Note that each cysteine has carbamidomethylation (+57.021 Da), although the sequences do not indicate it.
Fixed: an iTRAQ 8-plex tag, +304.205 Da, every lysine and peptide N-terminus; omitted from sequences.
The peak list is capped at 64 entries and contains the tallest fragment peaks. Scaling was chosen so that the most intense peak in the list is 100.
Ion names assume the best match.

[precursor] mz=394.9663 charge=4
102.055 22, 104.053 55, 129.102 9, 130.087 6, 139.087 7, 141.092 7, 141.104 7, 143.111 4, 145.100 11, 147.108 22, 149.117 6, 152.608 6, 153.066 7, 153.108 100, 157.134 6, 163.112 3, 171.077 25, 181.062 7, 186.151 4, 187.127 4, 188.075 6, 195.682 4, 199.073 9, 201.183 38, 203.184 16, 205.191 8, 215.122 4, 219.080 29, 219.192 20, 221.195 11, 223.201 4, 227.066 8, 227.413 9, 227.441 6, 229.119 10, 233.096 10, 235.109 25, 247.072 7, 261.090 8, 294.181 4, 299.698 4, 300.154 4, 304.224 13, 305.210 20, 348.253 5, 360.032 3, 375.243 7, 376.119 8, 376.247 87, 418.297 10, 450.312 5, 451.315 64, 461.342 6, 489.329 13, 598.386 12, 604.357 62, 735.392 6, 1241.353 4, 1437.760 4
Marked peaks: imm. E 102.055, imm. M 104.053, y_2^2 299.698, intact tag 305.210, a_1 348.253, b_1 376.247, y_1 451.315, a_2 461.342, b_2 489.329, y_2 598.386, b_3 604.357, b_4 735.392
Call: ALDMEDFK
Confidence: 99%
Backbone bonds with an ion: 6 of 7
Observed mass: 1575.836 Da
Stretches of unproven order: E5-D6

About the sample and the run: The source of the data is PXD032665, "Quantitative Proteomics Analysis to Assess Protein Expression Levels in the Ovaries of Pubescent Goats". Taxon: Capra hircus. Sample details: strain: Anhui white goat; material: ovary; itraq mix: prepubertal and pubertal ovaries. The digest was prepared with trypsin. Instrument = Q Exactive HF.